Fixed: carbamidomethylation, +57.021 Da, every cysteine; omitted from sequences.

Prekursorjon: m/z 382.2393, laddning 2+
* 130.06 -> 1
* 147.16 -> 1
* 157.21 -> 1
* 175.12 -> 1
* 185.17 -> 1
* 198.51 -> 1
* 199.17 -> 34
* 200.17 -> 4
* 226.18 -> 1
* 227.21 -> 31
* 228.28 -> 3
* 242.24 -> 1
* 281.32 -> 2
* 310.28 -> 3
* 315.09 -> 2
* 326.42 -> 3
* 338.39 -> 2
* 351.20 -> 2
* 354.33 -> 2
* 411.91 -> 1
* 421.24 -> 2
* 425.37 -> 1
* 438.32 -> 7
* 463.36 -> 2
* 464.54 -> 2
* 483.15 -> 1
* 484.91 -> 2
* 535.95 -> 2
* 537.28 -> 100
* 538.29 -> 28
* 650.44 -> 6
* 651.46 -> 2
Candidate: LLSFGVK (0.90)
Modifications: none; Calculated monoisotopic mass: 762.4640 Da; Share of listed intensity explained: 79%; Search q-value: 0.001; Measured neutral mass: 762.464 Da; Stretches of unproven order: S3-K7
Labelled peaks: a2 at 199.17, b2 at 227.21, y5 at 537.28, y5 13C at 538.29, y6 at 650.44, y6 13C at 651.46

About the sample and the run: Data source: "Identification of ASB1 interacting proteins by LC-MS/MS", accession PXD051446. Sample source (organism): Mus musculus. Sample details: material: testis; treatment: anti-ASB1 immunoprecipitation; extract: immunoprecipitate, in-gel tryptic digest. The proteins underwent trypsin digestion. Spectra were acquired on LTQ Orbitrap Velos. MS2 resolution: low (0.5 m/z tolerance).